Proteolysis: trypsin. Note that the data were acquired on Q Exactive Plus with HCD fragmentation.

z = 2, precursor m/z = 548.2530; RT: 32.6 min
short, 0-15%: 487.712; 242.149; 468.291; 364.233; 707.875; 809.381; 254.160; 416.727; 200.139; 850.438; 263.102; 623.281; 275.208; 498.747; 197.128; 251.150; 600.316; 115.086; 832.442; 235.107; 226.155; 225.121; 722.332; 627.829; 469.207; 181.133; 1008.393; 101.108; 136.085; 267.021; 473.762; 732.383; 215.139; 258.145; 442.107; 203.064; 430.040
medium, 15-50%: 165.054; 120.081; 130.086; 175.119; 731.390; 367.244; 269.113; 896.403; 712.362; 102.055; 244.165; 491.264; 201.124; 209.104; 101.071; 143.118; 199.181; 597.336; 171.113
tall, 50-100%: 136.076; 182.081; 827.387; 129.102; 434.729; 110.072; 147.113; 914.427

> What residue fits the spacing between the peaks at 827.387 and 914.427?
With a residue mass of 87.032, serine (S) matches the gap of 87.040.

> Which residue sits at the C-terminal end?
Y = tyrosine.

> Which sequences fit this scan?
RPITEDDSY
Certainty: 99%

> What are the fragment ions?
136.08: Imm-Y
182.08: y1+
827.39: b7+
914.43: b8+
367.24: b3+
269.11: y2+
896.40: b8-H2O+
712.36: b6+
102.06: Imm-E
597.34: b5+
468.29: b4+
809.38: b7-H2O+
254.16: b2+

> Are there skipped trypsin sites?
It has none.